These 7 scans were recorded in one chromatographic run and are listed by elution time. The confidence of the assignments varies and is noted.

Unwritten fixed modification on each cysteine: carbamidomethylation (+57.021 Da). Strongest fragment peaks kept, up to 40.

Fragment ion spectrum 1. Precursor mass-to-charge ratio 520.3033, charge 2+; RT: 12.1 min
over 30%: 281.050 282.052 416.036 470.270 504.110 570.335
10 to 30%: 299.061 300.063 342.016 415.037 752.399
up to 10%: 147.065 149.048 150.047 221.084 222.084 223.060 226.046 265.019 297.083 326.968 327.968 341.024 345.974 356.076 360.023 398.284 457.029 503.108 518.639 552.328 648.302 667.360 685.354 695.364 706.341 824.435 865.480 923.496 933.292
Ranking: no reliable match

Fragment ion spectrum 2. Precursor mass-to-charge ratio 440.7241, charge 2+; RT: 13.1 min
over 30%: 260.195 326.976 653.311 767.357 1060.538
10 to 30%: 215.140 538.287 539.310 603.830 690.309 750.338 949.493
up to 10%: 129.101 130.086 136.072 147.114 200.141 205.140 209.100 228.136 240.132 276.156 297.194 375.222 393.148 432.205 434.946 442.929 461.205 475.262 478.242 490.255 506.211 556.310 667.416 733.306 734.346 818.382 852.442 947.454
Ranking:
1) INDYVEK - 95%
Error: -0.2 ppm; Intensity explained: 52%; From protein: Alpha-1-antiproteinase (SERPINA1, P34955); Stretches of unproven order: none
Matched peaks: 147.114 y1; 276.156 y2; 375.222 y3; 538.287 y4; 653.311 y5; 767.357 y6; 228.136 b2; 734.346 b6; 129.101 y1-H2O; 130.086 y1-NH3; 750.338 y6-NH3; 200.141 a2; 432.205 prec-NH3^2+

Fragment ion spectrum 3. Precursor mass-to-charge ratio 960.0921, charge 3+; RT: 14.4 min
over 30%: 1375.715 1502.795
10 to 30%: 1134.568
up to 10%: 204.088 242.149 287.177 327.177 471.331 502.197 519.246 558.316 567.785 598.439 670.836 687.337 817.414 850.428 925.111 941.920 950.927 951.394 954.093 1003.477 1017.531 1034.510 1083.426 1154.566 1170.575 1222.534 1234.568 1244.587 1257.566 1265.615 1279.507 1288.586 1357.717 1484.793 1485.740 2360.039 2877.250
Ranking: unidentified

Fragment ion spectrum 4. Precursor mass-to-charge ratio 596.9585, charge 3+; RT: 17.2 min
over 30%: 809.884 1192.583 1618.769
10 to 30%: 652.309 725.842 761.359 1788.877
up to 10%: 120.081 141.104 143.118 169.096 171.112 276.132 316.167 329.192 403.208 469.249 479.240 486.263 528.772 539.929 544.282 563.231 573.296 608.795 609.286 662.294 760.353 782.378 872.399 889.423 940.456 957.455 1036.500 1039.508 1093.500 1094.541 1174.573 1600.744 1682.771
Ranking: no confident match

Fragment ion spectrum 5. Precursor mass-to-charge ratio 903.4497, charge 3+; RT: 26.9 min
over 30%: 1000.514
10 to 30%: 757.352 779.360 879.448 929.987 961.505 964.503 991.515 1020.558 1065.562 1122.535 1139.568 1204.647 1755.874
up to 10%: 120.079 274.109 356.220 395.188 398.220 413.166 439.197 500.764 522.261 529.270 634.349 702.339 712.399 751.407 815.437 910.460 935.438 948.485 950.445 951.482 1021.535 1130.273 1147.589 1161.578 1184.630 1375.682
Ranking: none found

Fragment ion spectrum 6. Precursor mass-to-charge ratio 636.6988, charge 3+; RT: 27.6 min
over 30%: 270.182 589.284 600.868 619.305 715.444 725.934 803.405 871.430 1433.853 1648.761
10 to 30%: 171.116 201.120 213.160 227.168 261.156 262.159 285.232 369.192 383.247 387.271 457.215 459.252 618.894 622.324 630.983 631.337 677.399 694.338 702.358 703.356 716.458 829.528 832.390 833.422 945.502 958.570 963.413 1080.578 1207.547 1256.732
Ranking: unassigned

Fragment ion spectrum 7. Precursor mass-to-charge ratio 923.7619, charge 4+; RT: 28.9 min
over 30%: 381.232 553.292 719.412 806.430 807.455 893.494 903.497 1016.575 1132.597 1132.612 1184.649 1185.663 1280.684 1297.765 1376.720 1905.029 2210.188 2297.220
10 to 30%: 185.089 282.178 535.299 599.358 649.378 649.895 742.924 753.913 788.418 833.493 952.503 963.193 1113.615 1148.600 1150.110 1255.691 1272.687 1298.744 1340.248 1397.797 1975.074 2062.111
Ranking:
1) SPPVATPGVPLPALVSFSAGLTQKPFPSDGGVVLFNK - 90%
Error: +4.3 ppm; Intensity explained: 43%; Stretches of unproven order: S1-P2, P3-T6, P7-V9, S16-F17, G20-K24, P25-F26, P27-D29, G30-K37
Matched peaks: 833.493 y8; 1132.597 y11; 1376.720 y13; 952.503 y18^2+; 1975.074 y19; 2062.111 y20; 1148.600 y22^2+; 185.089 b2; 553.292 b6; 806.430 b9; 903.497 b10; 1016.575 b11; 1113.615 b12; 1184.649 b13; 1297.765 b14; 788.418 b9-H2O

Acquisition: Digestion: trypsin. Measured on TripleTOF 5600.